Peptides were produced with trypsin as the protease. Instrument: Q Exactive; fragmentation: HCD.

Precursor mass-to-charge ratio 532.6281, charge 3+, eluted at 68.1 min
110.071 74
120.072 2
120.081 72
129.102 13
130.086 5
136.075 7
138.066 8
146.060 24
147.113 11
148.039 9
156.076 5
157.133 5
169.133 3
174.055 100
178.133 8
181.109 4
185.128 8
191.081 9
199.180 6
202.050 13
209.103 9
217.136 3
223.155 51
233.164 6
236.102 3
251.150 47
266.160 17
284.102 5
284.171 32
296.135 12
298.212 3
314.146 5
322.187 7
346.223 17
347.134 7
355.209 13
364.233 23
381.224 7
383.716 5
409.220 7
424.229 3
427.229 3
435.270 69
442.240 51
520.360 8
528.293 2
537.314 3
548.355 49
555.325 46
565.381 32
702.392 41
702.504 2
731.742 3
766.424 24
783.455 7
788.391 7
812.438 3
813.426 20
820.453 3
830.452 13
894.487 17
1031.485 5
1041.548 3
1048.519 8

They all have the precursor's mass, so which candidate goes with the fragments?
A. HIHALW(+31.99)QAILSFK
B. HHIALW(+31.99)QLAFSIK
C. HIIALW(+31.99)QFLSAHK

C
Ion types: b and y; matched: 2 for A, 2 for B and 16 for C.

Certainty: probable
Interpreted peaks:
| m/z | ion |
|---|---|
| 110.071 | imm. H |
| 120.081 | imm. F |
| 129.102 | y1-H2O |
| 130.086 | y1-NH3 |
| 147.113 | y1 |
| 157.133 | IA-CO internal |
| 181.109 | AH-CO internal |
| 185.128 | IA internal |
| 209.103 | AH internal |
| 223.155 | a2 |
| 251.150 | b2 |
| 266.160 | y2-H2O |
| 284.171 | y2 |
| 296.135 | SAH internal |
| 298.212 | IIA internal |
| 346.223 | b3-H2O |
| 347.134 | W(+31.99)Q internal |
| 355.209 | y3 |
| 364.233 | b3 |
| 383.716 | b6++ |
| 409.220 | LSAH internal |
| 424.229 | y4-H2O |
| 435.270 | b4 |
| 442.240 | y4 |
| 520.360 | a5 |
| 537.314 | y5-H2O |
| 548.355 | b5 |
| 555.325 | y5 |
| 702.392 | y6 |
| 766.424 | b6 |
| 812.438 | y7-H2O |
| 813.426 | y7-NH3 |
| 830.452 | y7 |
| 894.487 | b7 |
| 1031.485 | y8-NH3 |
| 1041.548 | b8 |
| 1048.519 | y8 |